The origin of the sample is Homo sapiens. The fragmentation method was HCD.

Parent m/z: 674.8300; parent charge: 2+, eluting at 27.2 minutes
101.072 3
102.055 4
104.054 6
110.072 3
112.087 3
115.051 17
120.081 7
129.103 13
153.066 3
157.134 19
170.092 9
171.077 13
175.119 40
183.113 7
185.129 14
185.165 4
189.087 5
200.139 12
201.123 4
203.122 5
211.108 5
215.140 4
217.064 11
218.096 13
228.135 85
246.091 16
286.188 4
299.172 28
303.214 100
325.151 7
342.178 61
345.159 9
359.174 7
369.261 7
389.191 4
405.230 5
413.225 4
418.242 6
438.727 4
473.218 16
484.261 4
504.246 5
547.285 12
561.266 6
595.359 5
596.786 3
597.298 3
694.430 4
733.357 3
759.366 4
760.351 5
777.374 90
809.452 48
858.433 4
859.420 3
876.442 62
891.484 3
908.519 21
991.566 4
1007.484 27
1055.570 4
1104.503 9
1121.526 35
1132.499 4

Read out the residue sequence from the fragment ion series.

The precursor ion (m/z 674.8300, charge 2+) has a neutral mass of 1347.645 Da.

y ladder as read from the C-terminus, with water plus a proton (19.018) as the base:
y1 175.119: +156.101 = R
y2 303.214: +128.095 = K
y3 418.242: +115.028 = D
y4 547.285: +129.043 = E
y6 777.374: +230.089 = a gap that may be E + T, or M + V (this step gives no order)
y7 876.442: +99.068 = V
y8 1007.484: +131.042 = M
y9 1121.526: +114.042 = N
From the last y ion to the whole peptide (MH+): 227.13 = a gap that may be A + R, or L/I + N, or Q + V (this step gives no order)

For the b series, read from the N-terminus and start from a proton (1.007):
b? 115.051: +114.044 = tentatively N, or G + G
b? 228.135: +113.084 = L/I
b? 342.178: +114.043 = N
b? 473.218: +131.040 = M

Together the steps give (114.044 Da)LNMV(230.089 Da)EDKR, with each open stretch written as its mass. L stands for leucine or isoleucine, which have the same mass.

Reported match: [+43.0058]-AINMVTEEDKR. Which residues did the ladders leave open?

114.044: [+43.0058]-A, 114.043 by calculation
230.089: TE, 230.090 by calculation
The whole peptide comes to 1347.645 Da, against 1347.645 measured.

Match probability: 0.99
Assignments: 102.055 -> immonium E; 104.054 -> immonium M; 112.087 -> immonium R-NH3; 115.051 -> b1; 175.119 -> y1; 183.113 -> internal VT-H2O; 200.139 -> a2; 201.123 -> internal VT; 218.096 -> internal NM-CO; 228.135 -> b2; 246.091 -> internal NM; 286.188 -> y2-NH3; 303.214 -> y2; 325.151 -> b3-NH3; 342.178 -> b3; 345.159 -> internal NMV; 359.174 -> internal INM; 389.191 -> y6++; 418.242 -> y3; 438.727 -> y7++; 473.218 -> b4; 504.246 -> y8++; 547.285 -> y4; 561.266 -> y9++; 759.366 -> y6-H2O; 760.351 -> y6-NH3; 777.374 -> y6; 858.433 -> y7-H2O; 859.420 -> y7-NH3; 876.442 -> y7; 1007.484 -> y8; 1104.503 -> y9-NH3; 1121.526 -> y9